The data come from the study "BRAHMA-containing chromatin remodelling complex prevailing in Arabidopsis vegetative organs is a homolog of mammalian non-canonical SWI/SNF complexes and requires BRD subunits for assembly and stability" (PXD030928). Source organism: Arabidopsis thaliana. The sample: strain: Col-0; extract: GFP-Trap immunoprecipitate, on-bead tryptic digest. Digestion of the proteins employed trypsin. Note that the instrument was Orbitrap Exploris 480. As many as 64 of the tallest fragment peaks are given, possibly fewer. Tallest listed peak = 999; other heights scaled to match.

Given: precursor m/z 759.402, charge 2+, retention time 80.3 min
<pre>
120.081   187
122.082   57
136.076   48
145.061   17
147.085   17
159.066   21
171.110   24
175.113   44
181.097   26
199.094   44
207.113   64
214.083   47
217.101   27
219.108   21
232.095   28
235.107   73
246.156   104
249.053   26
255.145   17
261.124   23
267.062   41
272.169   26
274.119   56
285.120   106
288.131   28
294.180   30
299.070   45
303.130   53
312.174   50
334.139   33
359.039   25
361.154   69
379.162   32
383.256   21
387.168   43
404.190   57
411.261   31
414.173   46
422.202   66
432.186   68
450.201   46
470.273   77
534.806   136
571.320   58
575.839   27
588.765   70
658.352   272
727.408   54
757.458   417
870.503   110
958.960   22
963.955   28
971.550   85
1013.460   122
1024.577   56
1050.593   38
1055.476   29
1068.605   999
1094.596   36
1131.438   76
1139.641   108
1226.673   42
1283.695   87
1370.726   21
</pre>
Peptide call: FSGSAPTLVSTPTPR - 0.99
Molecular formula: C67H108N18O22; Calculated monoisotopic mass: 1516.7886 Da; Precursor neutral mass: 1516.789 Da; Peptide ends: one end was not made by the enzyme; Residues the ladder does not order: L8-V9, P12-T13, P14-R15
Explained peaks:
  272.169 y_2
  470.273 y_4
  571.320 y_5
  658.352 y_6
  870.503 y_8
  971.550 y_9
  1068.605 y_10
  534.806 y_10^2
  1139.641 y_11
  1226.673 y_12
  1283.695 y_13
  1370.726 y_14
  235.107 b_2
  379.162 b_4
  450.201 b_5
  255.145 y_2-NH3
  1050.593 y_10-H2O
  274.119 b_3-H2O
  361.154 b_4-H2O
  432.186 b_5-H2O
  207.113 a_2
  422.202 a_5
  145.061 internal SG
  214.083 internal SGS-H2O
  232.095 internal SGS
  303.130 internal SGSA
  411.261 internal PTLV
  120.081 imm F